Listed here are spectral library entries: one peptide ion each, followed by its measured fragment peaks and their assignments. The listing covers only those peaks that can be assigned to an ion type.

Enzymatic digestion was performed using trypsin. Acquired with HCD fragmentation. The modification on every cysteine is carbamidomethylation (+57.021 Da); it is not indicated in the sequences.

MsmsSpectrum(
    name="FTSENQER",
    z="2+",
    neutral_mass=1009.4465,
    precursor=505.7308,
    peaks=[(74.061,7.3,"immonium T"),(84.045,4.6,"immonium E-H2O"),(102.056,4.7,"immonium E"),(120.081,100.0,"immonium F"),(158.092,2.9,"y1-NH3"),(161.093,2.5,"int TS-CO"),(171.076,3.4,"int TS-H2O"),(175.119,25.0,"y1"),(189.087,10.7,"int TS"),(217.082,3.1,"int SE"),(221.129,43.8,"a2"),(231.114,11.8,"b2-H2O"),(243.108,2.6,"int NQ"),(249.123,10.5,"b2"),(304.161,4.7,"y2"),(318.145,3.0,"b3-H2O"),(529.240,3.9,"y4-NH3"),(546.263,17.3,"y4"),(658.274,2.9,"y5-NH3"),(675.306,11.3,"y5"),(762.339,56.5,"y6"),(863.385,19.7,"y7")]
)
Est. probability: 99%

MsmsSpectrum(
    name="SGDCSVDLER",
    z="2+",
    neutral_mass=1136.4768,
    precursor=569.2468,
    peaks=[(84.045,64.6,"immonium E-H2O"),(86.097,96.0,"immonium L/I"),(88.040,54.6,"immonium D"),(102.055,87.5,"immonium E"),(117.066,20.8,"a2"),(133.043,90.5,"immonium C(cam)"),(145.061,47.7,"b2"),(175.119,100.0,"y1"),(260.087,32.6,"b3"),(417.246,31.6,"y3"),(532.273,57.0,"y4"),(631.343,46.8,"y5"),(718.373,79.9,"y6"),(878.399,34.1,"y7")]
)
Est. probability: 99%

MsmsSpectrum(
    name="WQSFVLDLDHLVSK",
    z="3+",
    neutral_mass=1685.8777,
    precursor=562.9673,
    peaks=[(120.081,57.0,"immonium F"),(129.102,16.3,"y1-H2O"),(130.086,13.7,"y1-NH3"),(147.113,18.7,"y1"),(159.092,100.0,"immonium W"),(234.145,19.0,"y2"),(298.120,20.0,"b2-NH3"),(315.143,9.2,"b2"),(333.214,12.3,"y3"),(334.176,12.6,"int SFV"),(366.178,6.8,"int LDH"),(402.180,6.9,"b3"),(446.299,8.1,"y4"),(520.293,7.1,"y9^2"),(583.358,19.8,"y5"),(698.377,11.1,"y6"),(811.468,6.8,"y7"),(926.493,32.0,"y8"),(1039.583,24.3,"y9")]
)
Est. probability: 99%

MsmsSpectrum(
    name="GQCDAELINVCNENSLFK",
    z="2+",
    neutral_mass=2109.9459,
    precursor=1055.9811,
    peaks=[(169.061,16.1,"b2-NH3"),(186.088,17.2,"b2"),(187.071,16.1,"int DA"),(276.065,19.4,"int CD"),(294.181,29.1,"y2"),(346.118,33.3,"b3"),(347.102,41.0,"int CDA"),(404.126,19.8,"int QCD"),(476.146,27.9,"int CDAE"),(494.302,15.8,"y4"),(532.181,18.7,"b5"),(608.342,23.0,"y5"),(661.217,21.3,"b6"),(851.441,22.6,"y7"),(994.426,19.6,"y8-NH3"),(1011.460,54.2,"y8"),(1110.532,21.0,"y9"),(1224.565,100.0,"y10"),(1337.653,54.9,"y11"),(1450.742,18.9,"y12")]
)
Est. probability: 99%

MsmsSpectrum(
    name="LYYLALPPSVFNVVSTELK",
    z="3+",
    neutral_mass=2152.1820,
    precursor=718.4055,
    peaks=[(167.082,12.5,"int PS-H2O"),(185.092,9.4,"int PS"),(185.129,14.7,"int LA"),(249.160,92.4,"a2"),(260.198,41.6,"y2"),(262.119,22.7,"int FN"),(264.134,17.7,"int PPS-H2O"),(277.155,92.3,"b2"),(282.144,21.0,"int PPS"),(298.213,15.1,"int LAL"),(299.140,10.7,"int YY-CO"),(318.130,14.1,"int STE"),(327.135,18.0,"int YY"),(348.192,53.5,"int YLA"),(361.187,10.5,"int VFN"),(381.214,26.9,"int PPSV"),(389.240,9.6,"y3"),(431.217,10.8,"int STEL"),(440.219,60.9,"b3"),(461.277,36.1,"int YLAL"),(490.286,20.0,"y4"),(511.256,37.1,"int YYLA"),(528.282,15.5,"int PPSVF"),(553.302,11.2,"b4"),(577.320,61.9,"y5"),(596.349,25.0,"a5"),(624.340,40.1,"b5"),(642.323,35.1,"int PPSVFN"),(660.363,12.7,"y12^2"),(676.389,92.3,"y6"),(708.891,100.0,"y13^2"),(737.424,22.5,"b6"),(775.459,34.3,"y7"),(889.498,40.2,"y8"),(1036.571,33.4,"y9"),(1222.672,11.4,"y11"),(1416.774,13.5,"y13"),(1417.777,14.6,"y13 iso1")]
)
Est. probability: 99%

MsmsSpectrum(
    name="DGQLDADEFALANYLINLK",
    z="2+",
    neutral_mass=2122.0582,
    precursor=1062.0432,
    peaks=[(147.113,12.0,"y1"),(173.056,17.0,"b2"),(186.088,15.9,"int GQ"),(200.140,13.5,"int IN-CO"),(228.135,11.2,"int IN"),(245.077,16.2,"int DE"),(260.196,12.1,"y2"),(283.104,25.3,"b3-H2O"),(301.114,100.0,"b3"),(349.153,12.4,"int ANY"),(357.212,15.1,"y3-NH3"),(374.240,62.3,"y3"),(386.204,15.6,"a4"),(390.236,9.3,"int YLI"),(391.199,12.8,"int NYL"),(414.197,12.3,"b4"),(487.325,36.4,"y4"),(600.261,11.0,"b6"),(600.408,28.3,"y5"),(763.472,18.7,"y6"),(826.321,12.0,"b8-H2O"),(877.513,33.4,"y7"),(948.552,57.6,"y8"),(1132.664,33.3,"y10"),(1133.675,36.2,"y10 iso1"),(1175.528,18.5,"b11"),(1279.735,42.9,"y11"),(1408.788,21.8,"y12"),(1523.805,31.9,"y13"),(1594.842,19.3,"y14"),(1595.834,32.0,"y14 iso1"),(1709.870,31.7,"y15")]
)
Est. probability: 99%